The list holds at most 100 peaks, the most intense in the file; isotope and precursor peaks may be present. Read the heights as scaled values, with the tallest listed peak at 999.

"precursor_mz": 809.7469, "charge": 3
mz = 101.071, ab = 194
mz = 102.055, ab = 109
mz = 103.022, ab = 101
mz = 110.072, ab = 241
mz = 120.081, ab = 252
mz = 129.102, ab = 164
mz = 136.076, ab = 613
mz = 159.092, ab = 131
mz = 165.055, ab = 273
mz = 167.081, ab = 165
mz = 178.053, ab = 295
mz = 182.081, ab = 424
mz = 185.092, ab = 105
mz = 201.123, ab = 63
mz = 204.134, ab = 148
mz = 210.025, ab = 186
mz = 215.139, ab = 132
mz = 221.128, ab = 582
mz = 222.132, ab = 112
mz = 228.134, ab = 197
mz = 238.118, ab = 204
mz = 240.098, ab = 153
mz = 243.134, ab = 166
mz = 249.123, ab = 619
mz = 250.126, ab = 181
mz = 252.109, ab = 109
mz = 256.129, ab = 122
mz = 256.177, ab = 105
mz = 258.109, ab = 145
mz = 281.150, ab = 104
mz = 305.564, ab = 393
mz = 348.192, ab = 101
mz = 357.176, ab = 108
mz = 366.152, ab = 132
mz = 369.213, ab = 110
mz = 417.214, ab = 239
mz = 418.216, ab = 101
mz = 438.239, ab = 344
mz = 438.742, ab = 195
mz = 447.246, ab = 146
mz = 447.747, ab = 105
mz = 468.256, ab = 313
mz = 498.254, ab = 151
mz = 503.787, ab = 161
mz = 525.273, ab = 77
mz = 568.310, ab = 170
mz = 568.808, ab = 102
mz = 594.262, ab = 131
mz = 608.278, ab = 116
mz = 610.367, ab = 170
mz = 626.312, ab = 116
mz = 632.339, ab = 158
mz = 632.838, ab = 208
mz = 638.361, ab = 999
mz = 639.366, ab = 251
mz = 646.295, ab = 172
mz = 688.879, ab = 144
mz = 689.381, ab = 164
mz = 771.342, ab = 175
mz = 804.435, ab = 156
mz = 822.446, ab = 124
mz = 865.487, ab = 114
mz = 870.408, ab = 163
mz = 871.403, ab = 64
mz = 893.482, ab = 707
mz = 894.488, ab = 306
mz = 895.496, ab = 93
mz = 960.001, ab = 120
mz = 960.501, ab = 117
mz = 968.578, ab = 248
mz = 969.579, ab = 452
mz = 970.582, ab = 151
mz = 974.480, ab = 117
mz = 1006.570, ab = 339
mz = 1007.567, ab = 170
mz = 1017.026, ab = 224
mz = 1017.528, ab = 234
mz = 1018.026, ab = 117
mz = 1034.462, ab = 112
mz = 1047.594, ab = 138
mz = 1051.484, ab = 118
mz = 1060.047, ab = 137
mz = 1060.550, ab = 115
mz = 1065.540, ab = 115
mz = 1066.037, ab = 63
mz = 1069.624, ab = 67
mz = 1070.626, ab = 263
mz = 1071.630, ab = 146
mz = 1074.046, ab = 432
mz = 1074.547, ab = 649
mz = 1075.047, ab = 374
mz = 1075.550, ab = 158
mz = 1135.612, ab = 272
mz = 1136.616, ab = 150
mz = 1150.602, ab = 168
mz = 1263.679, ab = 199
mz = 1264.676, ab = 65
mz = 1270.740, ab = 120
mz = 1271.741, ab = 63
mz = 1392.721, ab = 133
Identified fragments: 638.361: b6; 893.482: b9; 1074.547: b19 2+ M+1; 136.076: imm. Y; 1074.046: b19 2+; 182.081: y1; 1075.047: b19 2+ M+2; 438.239: b9-H2O 2+; 1006.570: b10; 468.256: b4; 894.488: b9 M+1; 1135.612: b11; 120.081: b2-NH3 2+; 639.366: b6 M+1; 110.072: imm. H; 1017.528: b18 2+ M+1; 1017.026: b18 2+; 632.838: b12 2+ M+1; 238.118: internal PSA-H2O; 1263.679: b12; 438.742: b9-H2O 2+ M+1; 101.071: imm. Q; 646.295: y5; 1007.567: b10 M+1; 568.310: b11 2+; 610.367: a6; 243.134: internal LE; 167.081: internal PS-H2O; 689.381: b13 2+ M+1; 870.408: y7-H2O; 503.787: b10 2+; 632.339: b12 2+; 1075.550: b19 2+ M+3; 804.435: b8-H2O; 240.098: internal EQ-H2O; 498.254: internal PSALE; 1136.616: b11 M+1; 447.246: b9 2+; 258.109: internal EQ; 688.879: b13 2+; 366.152: internal HNN; 215.139: internal LE-CO; 822.446: b8; 256.129: internal PSA; 960.001: b17 2+; 1051.484: y8; 960.501: b17 2+ M+1; 1018.026: b18 2+ M+2; 626.312: internal PSALEQ; 1065.540: b19-NH3 2+; 865.487: a9; 1034.462: y8-NH3; 369.213: internal LPSA; 252.109: internal HN; 102.055: imm. E; 185.092: internal PS; 447.747: b9 2+ M+1; 256.177: b2; 281.150: y2; 568.808: b11 2+ M+1; 895.496: b9 M+2; 525.273: b5; 1264.676: b12 M+1; 1066.037: b19-NH3 2+ M+1
Interpretation: RVPDGLPSALEQLYLEHNNVY (prob. 99%)
Elemental formula: C109H167N29O34; Calculated mass: 2426.2230 Da; Error: -1.7 ppm; Share of listed intensity explained: 66%; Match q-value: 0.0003; From protein: Fibromodulin (Fmod, P50608); Observed mass: 2426.219 Da; Specificity: one end was not made by the enzyme; Residues the ladder does not order: R1-V2, P3-D4, P7-S8, Y14-E16

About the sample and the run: The sample was obtained from Mus musculus. Sample details: treatment: pulsed SILAC heavy lysine diet. Digestion: trypsin. Frag. method: HCD.